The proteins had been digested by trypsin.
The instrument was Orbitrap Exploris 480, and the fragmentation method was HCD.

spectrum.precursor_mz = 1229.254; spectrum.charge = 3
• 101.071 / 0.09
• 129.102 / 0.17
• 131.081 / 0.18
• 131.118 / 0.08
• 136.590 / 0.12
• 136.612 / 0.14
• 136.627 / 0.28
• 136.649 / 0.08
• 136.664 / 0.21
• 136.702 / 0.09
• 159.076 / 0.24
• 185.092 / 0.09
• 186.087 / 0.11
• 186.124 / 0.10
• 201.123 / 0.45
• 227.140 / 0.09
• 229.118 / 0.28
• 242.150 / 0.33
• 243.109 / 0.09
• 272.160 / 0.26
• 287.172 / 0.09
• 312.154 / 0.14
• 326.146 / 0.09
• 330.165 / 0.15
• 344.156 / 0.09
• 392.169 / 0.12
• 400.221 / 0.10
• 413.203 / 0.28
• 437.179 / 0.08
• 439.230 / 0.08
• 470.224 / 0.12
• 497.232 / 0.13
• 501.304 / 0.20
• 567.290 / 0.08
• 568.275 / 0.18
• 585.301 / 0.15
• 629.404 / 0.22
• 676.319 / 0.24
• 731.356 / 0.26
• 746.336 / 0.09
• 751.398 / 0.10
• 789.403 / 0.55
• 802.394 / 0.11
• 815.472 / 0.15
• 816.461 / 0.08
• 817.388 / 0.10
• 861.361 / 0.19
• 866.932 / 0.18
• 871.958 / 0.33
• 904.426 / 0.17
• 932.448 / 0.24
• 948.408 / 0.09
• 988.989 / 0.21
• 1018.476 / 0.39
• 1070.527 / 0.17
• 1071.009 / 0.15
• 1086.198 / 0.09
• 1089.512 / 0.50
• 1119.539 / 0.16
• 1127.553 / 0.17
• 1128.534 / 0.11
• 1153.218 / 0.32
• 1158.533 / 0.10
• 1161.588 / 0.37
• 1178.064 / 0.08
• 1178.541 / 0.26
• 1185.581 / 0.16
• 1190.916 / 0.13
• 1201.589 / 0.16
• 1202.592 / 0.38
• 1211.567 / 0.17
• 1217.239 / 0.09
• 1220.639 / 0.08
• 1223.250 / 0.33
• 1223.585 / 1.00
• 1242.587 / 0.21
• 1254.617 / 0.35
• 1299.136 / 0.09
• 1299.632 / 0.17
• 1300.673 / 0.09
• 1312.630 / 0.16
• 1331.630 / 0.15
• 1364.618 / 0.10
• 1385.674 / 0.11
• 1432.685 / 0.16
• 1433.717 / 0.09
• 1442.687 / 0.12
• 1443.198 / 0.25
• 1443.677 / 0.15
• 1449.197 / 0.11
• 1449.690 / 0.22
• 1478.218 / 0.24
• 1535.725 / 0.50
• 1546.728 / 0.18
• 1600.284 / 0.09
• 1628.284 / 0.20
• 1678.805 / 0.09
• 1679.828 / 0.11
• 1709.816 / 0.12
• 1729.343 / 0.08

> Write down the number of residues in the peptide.
It has 33 residues.

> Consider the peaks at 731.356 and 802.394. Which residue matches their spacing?
The match is alanine (A): gap 71.038, residue mass 71.037.

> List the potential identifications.
#1 DITTGKDANFDADRLVMLYNTELANDLGNLCNR (prob. 99%)

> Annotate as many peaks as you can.
mz,ion
131.081,int TG-CO
159.076,int TG
186.087,int AN
186.124,int GK
201.123,a_2
229.118,b_2
287.172,int TGK
312.154,b_3-H2O
330.165,b_3
392.169,y_3
413.203,b_4-H2O
470.224,b_5-H2O
676.319,y_6
731.356,b_7
789.403,y_7
802.394,b_8
817.388,b_15^2
866.932,b_16^2
904.426,y_8
932.448,b_17^2
988.989,b_18^2
1018.476,y_9
1070.527,b_19^2
1089.512,y_10
1119.539,y_30^3
1127.553,b_20^2
1153.218,y_31^3
1161.588,y_20^2
1178.064,b_21^2
1178.541,b_11
1185.581,y_11-NH3
1190.916,y_32^3
1202.592,y_11
1223.250,prec-H2O^3
1223.585,prec-NH3^3
1242.587,b_22^2
1254.617,y_22^2
1299.136,b_23^2
1299.632,b_23^2 iso1
1331.630,y_12
1364.618,b_13
1385.674,y_24^2
1432.685,y_13
1442.687,y_25^2
1443.198,y_25^2 iso1
1449.197,b_26^2
1449.690,b_26^2 iso1
1478.218,y_26^2
1535.725,y_27^2
1546.728,y_14
1628.284,y_29^2
1678.805,y_30^2
1709.816,y_15
1729.343,y_31^2